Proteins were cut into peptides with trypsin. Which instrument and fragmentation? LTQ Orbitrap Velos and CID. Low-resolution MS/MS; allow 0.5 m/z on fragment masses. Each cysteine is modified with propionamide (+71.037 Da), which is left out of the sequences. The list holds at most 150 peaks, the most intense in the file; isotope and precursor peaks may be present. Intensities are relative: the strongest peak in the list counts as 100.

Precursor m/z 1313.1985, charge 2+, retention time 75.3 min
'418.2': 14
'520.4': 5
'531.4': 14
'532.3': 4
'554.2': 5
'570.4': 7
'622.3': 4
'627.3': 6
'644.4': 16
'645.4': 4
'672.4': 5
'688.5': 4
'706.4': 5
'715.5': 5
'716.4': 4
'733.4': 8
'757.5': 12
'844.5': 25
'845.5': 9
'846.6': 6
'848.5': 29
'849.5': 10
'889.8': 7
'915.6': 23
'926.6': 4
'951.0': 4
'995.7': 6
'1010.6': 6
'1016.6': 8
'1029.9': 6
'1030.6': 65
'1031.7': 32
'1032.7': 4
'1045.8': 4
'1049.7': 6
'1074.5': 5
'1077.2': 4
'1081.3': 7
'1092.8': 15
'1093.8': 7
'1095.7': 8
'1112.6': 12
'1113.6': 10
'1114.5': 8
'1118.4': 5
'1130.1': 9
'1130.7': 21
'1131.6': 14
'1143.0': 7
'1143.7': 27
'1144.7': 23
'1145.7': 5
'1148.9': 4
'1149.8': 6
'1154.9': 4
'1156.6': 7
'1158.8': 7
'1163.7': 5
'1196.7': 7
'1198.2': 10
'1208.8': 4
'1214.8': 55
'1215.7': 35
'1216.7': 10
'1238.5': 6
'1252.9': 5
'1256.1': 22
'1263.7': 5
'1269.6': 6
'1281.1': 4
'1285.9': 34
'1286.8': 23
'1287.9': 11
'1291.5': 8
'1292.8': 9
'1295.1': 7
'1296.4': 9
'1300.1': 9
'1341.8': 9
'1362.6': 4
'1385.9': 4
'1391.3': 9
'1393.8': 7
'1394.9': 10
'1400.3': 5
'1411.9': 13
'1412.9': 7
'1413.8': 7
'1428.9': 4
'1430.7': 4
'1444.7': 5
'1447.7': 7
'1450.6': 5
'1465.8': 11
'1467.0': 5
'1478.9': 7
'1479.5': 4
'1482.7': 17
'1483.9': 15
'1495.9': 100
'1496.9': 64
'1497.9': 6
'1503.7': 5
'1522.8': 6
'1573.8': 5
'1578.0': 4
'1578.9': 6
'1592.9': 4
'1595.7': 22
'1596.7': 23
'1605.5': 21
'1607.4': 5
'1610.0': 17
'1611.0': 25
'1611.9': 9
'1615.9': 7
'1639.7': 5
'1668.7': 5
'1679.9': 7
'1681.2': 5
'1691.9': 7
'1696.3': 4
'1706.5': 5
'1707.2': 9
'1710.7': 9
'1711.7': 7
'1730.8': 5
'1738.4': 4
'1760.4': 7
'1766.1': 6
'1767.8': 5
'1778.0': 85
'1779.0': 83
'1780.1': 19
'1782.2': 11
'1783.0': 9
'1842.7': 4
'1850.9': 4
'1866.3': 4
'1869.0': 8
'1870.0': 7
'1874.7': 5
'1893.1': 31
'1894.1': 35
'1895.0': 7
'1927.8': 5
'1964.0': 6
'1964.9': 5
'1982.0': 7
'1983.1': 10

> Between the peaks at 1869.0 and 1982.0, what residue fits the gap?
The spacing of 113.0 matches leucine or isoleucine (L/I), whose residue mass is 113.1.

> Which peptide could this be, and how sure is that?
TQVLQYDPANPLAAIDASLIIGADR
Chance of being right: 99%

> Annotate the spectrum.
418.2 = y4 | 531.4 = y5 | 532.3 = y5 isotope | 570.4 = b5 | 627.3 = y6-NH3 | 644.4 = y6 | 645.4 = y6 isotope | 715.5 = b6-H2O | 733.4 = b6 | 757.5 = y7 | 844.5 = y8 | 845.5 = y8 isotope | 848.5 = b7 | 849.5 = b7 isotope | 915.6 = y9 | 1016.6 = b9 | 1030.6 = y10 | 1031.7 = y10 isotope | 1092.8 = y21^2+ | 1112.6 = b10-H2O | 1130.7 = b10 | 1131.6 = b10 isotope | 1143.7 = y11 | 1144.7 = y11 isotope | 1196.7 = y12-H2O | 1214.8 = y12 | 1215.7 = y12 isotope | 1285.9 = y13 | 1286.8 = y13 isotope | 1393.8 = b13-H2O | 1411.9 = b13 | 1412.9 = b13 isotope | 1465.8 = b14-NH3 | 1467.0 = b14-NH3 isotope | 1478.9 = y15-NH3 | 1482.7 = b14 | 1483.9 = b14 isotope | 1495.9 = y15 | 1496.9 = y15 isotope | 1578.0 = b15-H2O | 1578.9 = b15-NH3 | 1592.9 = y16-NH3 | 1595.7 = b15 | 1596.7 = b15 isotope | 1610.0 = y16 | 1710.7 = b16 | 1711.7 = b16 isotope | 1778.0 = y18 | 1779.0 = y18 isotope | 1782.2 = b17 | 1783.0 = b17 isotope | 1850.9 = b18-H2O | 1869.0 = b18 | 1870.0 = b18 isotope | 1893.1 = y19 | 1894.1 = y19 isotope | 1964.0 = b19-H2O | 1982.0 = b19 | 1983.1 = b19 isotope

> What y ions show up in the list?
y4, y5, y6, y7, y8, y9, y10, y11, y12, y13, y15, y16, y18, y19 and y21.

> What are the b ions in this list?
b5, b6, b7, b9, b10, b13, b14, b15, b16, b17, b18 and b19.

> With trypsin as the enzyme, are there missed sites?
The peptide contains none.